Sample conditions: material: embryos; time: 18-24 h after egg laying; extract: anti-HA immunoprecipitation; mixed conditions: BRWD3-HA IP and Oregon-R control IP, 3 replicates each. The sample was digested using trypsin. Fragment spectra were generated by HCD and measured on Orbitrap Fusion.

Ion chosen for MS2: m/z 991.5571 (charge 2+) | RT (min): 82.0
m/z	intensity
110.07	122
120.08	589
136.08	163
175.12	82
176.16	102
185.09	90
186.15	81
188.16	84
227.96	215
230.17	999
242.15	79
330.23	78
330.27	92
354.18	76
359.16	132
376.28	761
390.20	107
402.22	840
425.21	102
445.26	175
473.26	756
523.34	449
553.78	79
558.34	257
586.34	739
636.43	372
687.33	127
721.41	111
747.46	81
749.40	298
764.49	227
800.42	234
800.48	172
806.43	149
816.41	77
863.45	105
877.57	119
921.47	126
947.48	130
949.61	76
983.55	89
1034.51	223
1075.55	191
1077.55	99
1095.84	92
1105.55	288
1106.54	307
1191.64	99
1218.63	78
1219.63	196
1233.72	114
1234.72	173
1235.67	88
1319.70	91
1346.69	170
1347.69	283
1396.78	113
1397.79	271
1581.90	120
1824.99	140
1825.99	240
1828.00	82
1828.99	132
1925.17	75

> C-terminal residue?
K, lysine.

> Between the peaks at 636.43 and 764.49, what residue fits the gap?
The step is 128.06; glutamine (Q) has residue mass 128.06 and matches it.

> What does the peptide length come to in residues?
Its length is 15 residues.

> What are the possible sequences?
(+229.16)-GDAIYGGGNALQLFK(+229.16) - 99%

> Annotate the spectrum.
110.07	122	n/a
120.08	589	immonium F
136.08	163	immonium Y
175.12	82	n/a
176.16	102	n/a
185.09	90	n/a
186.15	81	n/a
188.16	84	n/a
227.96	215	n/a
230.17	999	intact tag
242.15	79	internal-LQ
330.23	78	n/a
330.27	92	n/a
354.18	76	n/a
359.16	132	n/a
376.28	761	y(1)
390.20	107	n/a
402.22	840	b(2)
425.21	102	n/a
445.26	175	a(3)
473.26	756	b(3)
523.34	449	y(2)
553.78	79	n/a
558.34	257	a(4)
586.34	739	b(4)
636.43	372	y(3)
687.33	127	n/a
721.41	111	a(5)
747.46	81	y(4)-NH3
749.40	298	b(5)
764.49	227	y(4)
800.42	234	n/a
800.48	172	n/a
806.43	149	b(6)
816.41	77	n/a
863.45	105	b(7)
877.57	119	y(5)
921.47	126	n/a
947.48	130	n/a
949.61	76	n/a
983.55	89	n/a
1034.51	223	b(9)
1075.55	191	n/a
1077.55	99	a(10)
1095.84	92	n/a
1105.55	288	b(10)
1106.54	307	b(10) isotope
1191.64	99	n/a
1218.63	78	b(11)
1219.63	196	n/a
1233.72	114	y(10)
1234.72	173	y(10) isotope
1235.67	88	n/a
1319.70	91	n/a
1346.69	170	b(12)
1347.69	283	n/a
1396.78	113	y(11)
1397.79	271	n/a
1581.90	120	n/a
1824.99	140	n/a
1825.99	240	n/a
1828.00	82	n/a
1828.99	132	n/a
1925.17	75	n/a

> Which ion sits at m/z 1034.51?
That peak, m/z 1034.51, is b(9): the first 9 residues (GDAIYGGGN), charge 1+.